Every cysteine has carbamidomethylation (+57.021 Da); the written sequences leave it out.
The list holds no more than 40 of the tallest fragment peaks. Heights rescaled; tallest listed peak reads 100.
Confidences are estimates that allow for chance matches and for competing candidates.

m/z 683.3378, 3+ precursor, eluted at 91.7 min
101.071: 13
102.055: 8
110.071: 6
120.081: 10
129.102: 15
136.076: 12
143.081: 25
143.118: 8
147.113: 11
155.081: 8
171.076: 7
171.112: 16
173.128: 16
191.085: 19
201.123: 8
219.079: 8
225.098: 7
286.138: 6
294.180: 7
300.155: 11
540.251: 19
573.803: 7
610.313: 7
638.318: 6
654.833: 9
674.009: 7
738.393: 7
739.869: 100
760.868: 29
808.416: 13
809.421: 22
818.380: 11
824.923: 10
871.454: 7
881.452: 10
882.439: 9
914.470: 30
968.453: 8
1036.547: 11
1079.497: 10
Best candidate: LGEIDPDQADITYEGRQK (0.90)
Modifications: none; Intensity explained: 28%; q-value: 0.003; Protein: Golgi-associated PDZ and coiled-coil motif-containing protein (GOPC, Q9HD26); Location: 52-69; Organism: Homo sapiens; Order not fixed by the main ion series: L1-G2, P6-D7, Q8-I11, T12-Q17
Fragment assignments:
m/z 101.071: imm(Q)
m/z 102.055: imm(E)
m/z 129.102: y1-H2O
m/z 136.076: imm(Y)
m/z 143.118: a2
m/z 147.113: y1
m/z 171.112: b2
m/z 300.155: b3
m/z 654.833: y11^2
m/z 760.868: y13^2
m/z 818.380: y14^2
m/z 881.452: y7

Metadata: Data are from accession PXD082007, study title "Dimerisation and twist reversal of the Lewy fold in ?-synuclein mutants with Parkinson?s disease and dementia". The sample was prepared from Homo sapiens. Sample details: material: brain; extract: sarkosyl-insoluble fraction; method: label-free LC-MS/MS, Q Exactive Plus. The proteins were cleaved with trypsin. Precursor fragmentation: HCD.